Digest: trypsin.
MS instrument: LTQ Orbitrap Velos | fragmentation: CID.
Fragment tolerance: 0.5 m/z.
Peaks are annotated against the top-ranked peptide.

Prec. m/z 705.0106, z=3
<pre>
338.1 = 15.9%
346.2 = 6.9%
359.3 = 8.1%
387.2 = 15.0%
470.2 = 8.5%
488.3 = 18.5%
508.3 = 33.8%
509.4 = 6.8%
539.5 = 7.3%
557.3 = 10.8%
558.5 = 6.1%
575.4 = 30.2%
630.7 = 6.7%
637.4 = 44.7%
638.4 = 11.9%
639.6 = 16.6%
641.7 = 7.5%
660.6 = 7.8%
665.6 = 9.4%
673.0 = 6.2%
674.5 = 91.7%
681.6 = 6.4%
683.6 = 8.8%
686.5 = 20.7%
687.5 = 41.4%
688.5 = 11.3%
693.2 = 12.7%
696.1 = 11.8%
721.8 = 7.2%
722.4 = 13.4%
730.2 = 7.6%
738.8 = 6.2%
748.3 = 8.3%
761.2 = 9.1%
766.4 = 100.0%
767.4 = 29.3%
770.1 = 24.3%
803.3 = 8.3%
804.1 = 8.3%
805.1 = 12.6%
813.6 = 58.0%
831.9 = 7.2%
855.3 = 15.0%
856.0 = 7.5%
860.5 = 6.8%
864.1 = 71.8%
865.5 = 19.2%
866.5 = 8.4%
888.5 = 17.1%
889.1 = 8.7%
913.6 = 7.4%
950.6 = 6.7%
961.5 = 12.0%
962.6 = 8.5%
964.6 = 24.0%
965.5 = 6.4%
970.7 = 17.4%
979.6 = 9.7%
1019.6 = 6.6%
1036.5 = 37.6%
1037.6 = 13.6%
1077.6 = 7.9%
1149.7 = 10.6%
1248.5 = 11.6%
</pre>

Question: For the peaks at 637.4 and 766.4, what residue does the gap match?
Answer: It works out to 129.0, which fits glutamate (E) (residue mass 129.0).

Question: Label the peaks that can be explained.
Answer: y2 = 338.1; y4 = 508.3; y5 = 637.4; y6 = 766.4; y7 = 865.5; y8 = 979.6; y9 = 1036.5; y10 = 1149.7; y10(2+) = 575.4; y11(2+) = 639.6; y13(2+) = 770.1; y14(2+) = 813.6; y15(2+) = 864.1; y16(2+) = 913.6; b4 = 387.2; b5 = 488.3; b7 = 722.4; b9 = 964.6; b10 = 1077.6; b10(2+) = 539.5; b12 = 1248.5; b13(2+) = 674.5; b15(2+) = 803.3; b16(2+) = 831.9; b17(2+) = 888.5; y9-NH3 = 1019.6; y12-H2O(2+) = 687.5; b5-H2O = 470.2; b6-H2O = 557.3; b13-H2O(2+) = 665.6; a4 = 359.3; y4 isotope = 509.4; y5 isotope = 638.4; y6 isotope = 767.4; y7 isotope = 866.5; b9 isotope = 965.5; y9 isotope = 1037.6

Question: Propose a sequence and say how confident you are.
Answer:
1. ATDVTSFNQLGNVEEGLYR (0.99)

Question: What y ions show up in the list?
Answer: y2, y4, y5, y6, y7, y8, y9, y10, y11, y13, y14, y15 and y16.

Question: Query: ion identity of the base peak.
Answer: m/z 766.4: y6, the last 6 residues (EEGLYR), charge 1+.